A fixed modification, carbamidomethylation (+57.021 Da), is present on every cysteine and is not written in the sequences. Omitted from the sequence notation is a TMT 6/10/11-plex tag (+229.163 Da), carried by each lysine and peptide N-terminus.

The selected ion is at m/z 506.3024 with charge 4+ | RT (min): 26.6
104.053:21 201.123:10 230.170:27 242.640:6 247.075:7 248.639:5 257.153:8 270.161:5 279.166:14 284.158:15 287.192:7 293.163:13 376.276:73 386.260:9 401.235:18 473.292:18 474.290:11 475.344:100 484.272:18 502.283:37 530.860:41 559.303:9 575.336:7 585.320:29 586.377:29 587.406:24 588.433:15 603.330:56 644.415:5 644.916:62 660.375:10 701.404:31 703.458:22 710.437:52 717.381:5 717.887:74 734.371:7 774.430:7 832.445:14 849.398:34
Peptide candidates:
- GNTTMDIKDLVK, 0.99
Share of listed intensity explained: 88%
Bond coverage: 11 of 11
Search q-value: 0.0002
Organism: Homo sapiens
Observed mass: 2021.180 Da
Order not shown by the fragments: none
Matched peaks:
104.053 21 Imm-M
201.123 10 ?
230.170 27 intact tag
242.640 6 ?
247.075 7 internal MD
248.639 5 ?
257.153 8 ?
270.161 5 ?
279.166 14 ?
284.158 15 ?
287.192 7 b1
293.163 13 ?
376.276 73 y1
386.260 9 ?
401.235 18 b2
473.292 18 internal KD
474.290 11 a3
475.344 100 y2
484.272 18 b3-H2O
502.283 37 b3
530.860 41 y5^2
559.303 9 ?
575.336 7 a4
585.320 29 b4-H2O
586.377 29 internal DIK
587.406 24 y6^2
588.433 15 y3
603.330 56 b4
644.415 5 ?
644.916 62 y7^2
660.375 10 b8^2
701.404 31 internal DIKD
703.458 22 y4
710.437 52 y8^2
717.381 5 ?
717.887 74 b9^2
734.371 7 b5
774.430 7 b10^2
832.445 14 ?
849.398 34 b6

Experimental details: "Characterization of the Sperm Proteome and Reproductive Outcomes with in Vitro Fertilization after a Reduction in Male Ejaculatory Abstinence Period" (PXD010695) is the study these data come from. Sample: Homo sapiens. Conditions of this sample: material: sperm from semen; clinical group: normal. Enzyme used for proteolysis: trypsin. Instrument = Orbitrap Fusion; fragmentation = HCD.